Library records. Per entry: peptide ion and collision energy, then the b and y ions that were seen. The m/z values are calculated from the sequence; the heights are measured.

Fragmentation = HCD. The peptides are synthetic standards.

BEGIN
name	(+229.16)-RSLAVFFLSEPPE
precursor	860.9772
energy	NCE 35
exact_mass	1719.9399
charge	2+
Ion m/z, Relative intensity, ion
148.060, 1, y1+
245.113, 69, y2+
342.166, 100, y3+
386.271, 4, b1+
452.284, 8, b6++
473.303, 2, b2+
525.819, 17, b7++
582.361, 11, b8++
586.387, 1, b3+
625.877, 10, b9++
657.424, 3, b4+
690.398, 7, b10++
738.924, 4, b11++
756.493, 4, b5+
903.561, 7, b6+
1050.630, 7, b7+
1163.714, 3, b8+
1250.746, 3, b9+
1379.788, 14, b10+
END

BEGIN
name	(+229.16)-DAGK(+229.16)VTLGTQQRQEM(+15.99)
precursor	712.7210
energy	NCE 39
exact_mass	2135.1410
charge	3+
Ion m/z, Relative intensity, ion
166.053, 17, y1+
295.096, 2, y2+
345.197, 100, b1+
415.760, 53, b4++
416.234, 23, b2+
465.295, 46, b5++
473.256, 14, b3+
515.818, 72, b6++
572.361, 51, b7++
600.871, 49, b8++
651.395, 32, b9++
715.424, 33, b10++
779.454, 19, b11++
830.514, 11, b4+
896.483, 3, y14++
END

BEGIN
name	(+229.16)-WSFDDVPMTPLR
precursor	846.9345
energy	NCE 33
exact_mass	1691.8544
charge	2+
Ion m/z, Relative intensity, ion
175.119, 23, y1+
385.256, 13, y3+
416.250, 31, b1+
486.303, 4, y4+
503.282, 13, b2+
617.344, 2, y5+
650.350, 5, b3+
714.397, 28, y6+
765.377, 33, b4+
813.465, 100, y7+
880.404, 95, b5+
928.492, 29, y8+
979.472, 32, b6+
1043.519, 5, y9+
1076.525, 1, b7+
1190.587, 6, y10+
1207.566, 5, b8+
1277.620, 21, y11+
1308.613, 6, b9+
1518.750, 3, b11+
END

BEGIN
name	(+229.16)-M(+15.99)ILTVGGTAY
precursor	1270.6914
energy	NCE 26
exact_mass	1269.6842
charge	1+
Ion m/z, Relative intensity, ion
377.206, 14, b1+
490.290, 25, b2+
567.277, 1, y6+
603.374, 49, b3+
668.325, 3, y7+
704.421, 59, b4+
781.409, 3, y8+
803.490, 100, b5+
860.511, 31, b6+
894.493, 2, y9+
917.533, 23, b7+
1018.580, 49, b8+
1089.618, 58, b9+
END

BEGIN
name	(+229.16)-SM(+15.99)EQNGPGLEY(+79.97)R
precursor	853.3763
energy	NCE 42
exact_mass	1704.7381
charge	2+
Ion m/z, Relative intensity, ion
175.119, 64, y1+
317.202, 60, b1+
418.149, 100, y2+
464.238, 5, b2+
547.191, 13, y3+
593.280, 7, b3+
660.275, 12, y4+
721.339, 7, b4+
814.349, 39, y6+
835.382, 8, b5+
871.371, 40, y7+
892.403, 9, b6+
985.414, 14, y8+
1046.477, 4, b8+
1242.515, 5, y10+
END

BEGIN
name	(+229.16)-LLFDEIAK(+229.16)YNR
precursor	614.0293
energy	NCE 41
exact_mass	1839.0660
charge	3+
Ion m/z, Relative intensity, ion
175.119, 74, y1+
289.162, 7, y2+
343.254, 93, b1+
405.245, 4, y4++
440.764, 8, y5++
452.225, 14, y3+
456.338, 57, b2+
497.306, 25, y6++
561.827, 65, y7++
603.407, 31, b3+
619.341, 6, y8++
692.875, 18, y9++
694.931, 20, b8++
718.434, 100, b4+
749.417, 30, y10++
776.463, 3, b9++
809.483, 8, y4+
847.476, 66, b5+
880.520, 18, y5+
960.560, 15, b6+
993.604, 9, y6+
1031.597, 11, b7+
1122.647, 8, y7+
1237.674, 14, y8+
1384.742, 12, y9+
1497.826, 5, y10+
END

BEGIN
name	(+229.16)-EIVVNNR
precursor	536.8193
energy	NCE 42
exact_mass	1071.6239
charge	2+
Ion m/z, Relative intensity, ion
175.119, 84, y1+
289.162, 12, y2+
359.213, 54, b1+
403.205, 9, y3+
472.297, 84, b2+
502.273, 16, y4+
571.365, 100, b3+
601.342, 20, y5+
670.434, 33, b4+
714.426, 29, y6+
784.477, 12, b5+
END

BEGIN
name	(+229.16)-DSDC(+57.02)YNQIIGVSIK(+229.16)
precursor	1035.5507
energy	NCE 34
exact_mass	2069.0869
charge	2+
Ion m/z, Relative intensity, ion
345.197, 35, b1+
376.276, 95, y1+
432.229, 11, b2+
489.360, 29, y2+
547.256, 79, b3+
576.392, 96, y3+
675.460, 17, y4+
707.287, 25, b4+
732.482, 100, y5+
845.566, 59, y6+
870.350, 18, b5+
958.650, 20, y7+
984.393, 23, b6+
1086.708, 8, y8+
1112.452, 52, b7+
1200.751, 8, y9+
1225.536, 37, b8+
1338.620, 22, b9+
1363.815, 3, y10+
1395.641, 11, b10+
1494.710, 9, b11+
1523.845, 6, y11+
1581.742, 2, b12+
1725.904, 2, y13+
END

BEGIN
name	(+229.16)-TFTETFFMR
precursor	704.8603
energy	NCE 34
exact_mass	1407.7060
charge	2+
Ion m/z, Relative intensity, ion
175.119, 100, y1+
306.159, 11, y2+
331.218, 58, b1+
453.228, 10, y3+
478.286, 21, b2+
579.334, 16, b3+
600.296, 7, y4+
701.344, 60, y5+
708.377, 64, b4+
809.424, 70, b5+
830.387, 14, y6+
931.434, 33, y7+
956.493, 84, b6+
1078.503, 53, y8+
1103.561, 57, b7+
1234.602, 31, b8+
END

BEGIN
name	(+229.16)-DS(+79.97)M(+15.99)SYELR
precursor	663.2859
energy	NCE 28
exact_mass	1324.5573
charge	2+
Ion m/z, Relative intensity, ion
175.119, 47, y1+
288.203, 100, y2+
345.197, 45, b1+
417.246, 11, y3+
512.195, 22, b2+
580.309, 11, y4+
667.341, 14, y5+
814.376, 14, y6+
981.375, 6, y7+
1038.369, 22, b6+
1151.453, 5, b7+
END

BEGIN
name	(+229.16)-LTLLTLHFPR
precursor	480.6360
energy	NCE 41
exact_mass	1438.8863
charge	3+
Ion m/z, Relative intensity, ion
175.119, 35, y1+
272.172, 49, y2+
278.653, 34, y4++
335.195, 3, y5++
343.254, 38, b1+
419.240, 53, y3+
444.302, 100, b2+
556.299, 60, y4+
557.386, 100, b3+
669.383, 21, y5+
670.470, 43, b4+
770.431, 21, y6+
883.515, 5, y7+
996.599, 1, y8+
1097.647, 1, y9+
END

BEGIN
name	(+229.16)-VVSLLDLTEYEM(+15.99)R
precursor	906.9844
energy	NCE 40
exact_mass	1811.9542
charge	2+
Ion m/z, Relative intensity, ion
175.119, 39, y1+
322.154, 5, y2+
329.239, 100, b1+
428.307, 47, b2+
515.339, 54, b3+
614.260, 1, y4+
628.423, 42, b4+
741.507, 23, b5+
856.534, 80, b6+
969.618, 15, b7+
1070.666, 8, b8+
1199.708, 8, b9+
1362.772, 2, b10+
1491.814, 1, b11+
END

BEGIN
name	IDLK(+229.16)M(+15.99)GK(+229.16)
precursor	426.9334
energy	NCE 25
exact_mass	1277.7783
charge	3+
Ion m/z, Relative intensity, ion
229.118, 39, b2+
290.670, 32, y3++
342.202, 7, b3+
350.234, 28, b4++
376.276, 49, y1+
423.751, 6, b5++
433.297, 80, y2+
469.299, 100, y4++
525.841, 57, y5++
580.333, 55, y3+
583.354, 91, y6++
699.460, 12, b4+
END